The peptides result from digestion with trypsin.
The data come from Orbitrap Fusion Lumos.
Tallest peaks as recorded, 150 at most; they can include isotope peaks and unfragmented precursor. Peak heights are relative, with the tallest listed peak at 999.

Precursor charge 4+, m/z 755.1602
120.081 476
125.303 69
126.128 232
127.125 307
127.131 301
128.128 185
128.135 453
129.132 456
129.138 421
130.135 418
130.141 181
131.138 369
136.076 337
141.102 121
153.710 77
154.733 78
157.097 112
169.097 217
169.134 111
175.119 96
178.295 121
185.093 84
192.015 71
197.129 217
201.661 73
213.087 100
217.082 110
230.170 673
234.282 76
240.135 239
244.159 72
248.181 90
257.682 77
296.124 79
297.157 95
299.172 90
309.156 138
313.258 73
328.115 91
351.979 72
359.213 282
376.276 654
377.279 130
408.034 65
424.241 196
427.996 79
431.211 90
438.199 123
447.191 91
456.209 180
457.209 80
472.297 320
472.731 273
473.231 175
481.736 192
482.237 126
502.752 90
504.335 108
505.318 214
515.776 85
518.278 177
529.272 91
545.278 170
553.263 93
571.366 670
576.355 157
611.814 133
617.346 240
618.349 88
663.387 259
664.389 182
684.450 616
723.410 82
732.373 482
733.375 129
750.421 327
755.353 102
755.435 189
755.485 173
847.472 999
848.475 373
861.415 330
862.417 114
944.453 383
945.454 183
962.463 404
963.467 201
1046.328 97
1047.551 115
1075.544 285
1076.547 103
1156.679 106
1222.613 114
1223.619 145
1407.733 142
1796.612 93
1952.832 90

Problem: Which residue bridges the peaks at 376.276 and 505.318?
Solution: gap=129.042; residue=glutamate (E); residue mass=129.043

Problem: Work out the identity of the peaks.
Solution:
y1 +K(tmt)	376.276
y2 +E	505.318
y3 +A	576.355
y4 +S	663.387
y5 +S	750.421
y6 +P	847.472
y6 2+	424.241
y9 +PVI	1156.679
b4	518.278
b5 +V	617.346
b6 +D	732.373
b7 +E	861.415
b8 +T	962.463
b9 +L	1075.544
b10 +F	1222.613
y2-H2O 2+	244.159
b8-H2O	944.453
a9	1047.551
int(PA-CO)	141.102
int(PS-CO)	157.097
int(PA)	169.097
int(PV-CO)	169.134
int(PS)	185.093
int(PV)	197.129
int(SE)	217.082
int(PAA)	240.135
int(PAASE)	456.209
int(PAASEP)	553.263
imm F	120.081
cleaved tag	230.170
reporter	126.128
reporter	127.125
reporter	127.131
reporter	128.128
reporter	128.135
reporter	129.132
reporter	129.138
reporter	130.135
reporter	130.141
reporter	131.138
y1 isotope	377.279
int(PAASE) isotope	457.209
b5 isotope	618.349
y4 isotope	664.389
b6 isotope	733.375
y6 isotope	848.475
b7 isotope	862.417
b8-H2O isotope	945.454
b8 isotope	963.467
b9 isotope	1076.547
b10 isotope	1223.619

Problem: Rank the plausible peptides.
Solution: {"(tmt)-GSGSVDETLFALPAASEPVIPSSAEK(tmt)": "near certain, 99%"}

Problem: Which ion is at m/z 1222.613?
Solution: The ion b10 gives the peak at m/z 1222.613; it corresponds to the first 10 residues (GSGSVDETLF), charge 1+.

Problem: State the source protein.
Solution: Reticulon-4 (Rtn4, Q99P72), residues 164 to 189.

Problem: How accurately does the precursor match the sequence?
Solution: Taking 755.1575 as the calculated m/z, the error equals +3.5 ppm.